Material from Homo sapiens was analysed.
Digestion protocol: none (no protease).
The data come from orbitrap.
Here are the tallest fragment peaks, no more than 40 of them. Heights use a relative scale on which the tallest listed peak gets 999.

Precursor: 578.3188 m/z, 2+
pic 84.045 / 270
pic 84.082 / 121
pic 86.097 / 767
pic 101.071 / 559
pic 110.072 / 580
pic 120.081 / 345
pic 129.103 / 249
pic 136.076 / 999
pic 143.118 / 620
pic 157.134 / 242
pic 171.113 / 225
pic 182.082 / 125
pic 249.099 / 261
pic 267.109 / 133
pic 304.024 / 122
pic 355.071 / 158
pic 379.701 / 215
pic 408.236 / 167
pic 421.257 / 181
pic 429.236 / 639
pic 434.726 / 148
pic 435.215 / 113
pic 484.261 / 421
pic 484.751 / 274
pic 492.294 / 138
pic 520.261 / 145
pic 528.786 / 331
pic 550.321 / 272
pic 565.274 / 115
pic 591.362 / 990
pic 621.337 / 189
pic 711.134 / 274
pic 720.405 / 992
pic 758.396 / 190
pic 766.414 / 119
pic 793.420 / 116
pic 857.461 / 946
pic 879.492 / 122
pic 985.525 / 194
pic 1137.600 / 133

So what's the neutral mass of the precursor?
1154.623 Da, i.e. (m/z − 1.00728) × 2.

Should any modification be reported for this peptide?
No reportable modification.

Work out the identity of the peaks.
421.26: y_3 +FRV | 591.36: y_5 +GI | 720.41: y_6 +E | 857.46: y_7 +H | 429.24: y_7^2 | 985.53: y_8 +Q | 171.11: b_2 +GL | 565.27: b_5 +QHE | 484.26: y_8-H2O^2 | 484.75: y_8-NH3^2 | 143.12: a_2 | 249.10: internal-HE-H2O | 267.11: internal-HE | 84.05: immonium E-H2O | 86.10: immonium L/I | 101.07: immonium Q | 110.07: immonium H | 120.08: immonium F

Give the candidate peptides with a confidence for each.
- GLQHEGIFRV (0.99)

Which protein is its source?
SLIT-ROBO Rho GTPase-activating protein 2 (SRGAP2, O75044), residues 519 to 528 (other genes whose proteins hold it: 1).